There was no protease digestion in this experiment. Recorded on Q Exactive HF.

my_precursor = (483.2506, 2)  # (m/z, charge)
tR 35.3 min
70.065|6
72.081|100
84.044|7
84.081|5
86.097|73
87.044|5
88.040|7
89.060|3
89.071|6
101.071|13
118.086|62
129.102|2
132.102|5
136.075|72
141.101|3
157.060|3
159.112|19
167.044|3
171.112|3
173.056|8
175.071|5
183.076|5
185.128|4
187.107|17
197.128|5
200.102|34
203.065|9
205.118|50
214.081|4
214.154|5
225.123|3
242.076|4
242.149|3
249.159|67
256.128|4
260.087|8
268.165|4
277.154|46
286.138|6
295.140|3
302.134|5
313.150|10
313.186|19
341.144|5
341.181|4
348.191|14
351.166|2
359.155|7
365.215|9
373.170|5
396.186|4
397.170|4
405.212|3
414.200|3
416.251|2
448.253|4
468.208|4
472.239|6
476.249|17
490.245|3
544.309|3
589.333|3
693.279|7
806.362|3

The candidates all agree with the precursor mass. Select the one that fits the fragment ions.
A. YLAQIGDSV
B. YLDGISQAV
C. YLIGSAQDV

A, sequence YLAQIGDSV.

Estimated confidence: 99%
Peak labels:
72.081  Imm-V
84.044  Imm-Q-NH3
86.097  Imm-L/I
88.040  Imm-D
101.071  Imm-Q
118.086  y1
136.075  Imm-Y
171.112  internal IG
173.056  internal GD
175.071  internal DS-CO
185.128  internal LA
187.107  y2-H2O
200.102  internal AQ
203.065  internal DS
205.118  y2
214.154  internal QI-CO
242.076  internal GDS-H2O
242.149  internal QI
249.159  a2
260.087  internal GDS
277.154  b2
286.138  internal IGD
302.134  y3-H2O
313.186  internal LAQ
348.191  b3
359.155  y4-H2O
373.170  internal IGDS
414.200  internal QIGD
448.253  a4
472.239  y5-H2O
476.249  b4
490.245  y5
589.333  b5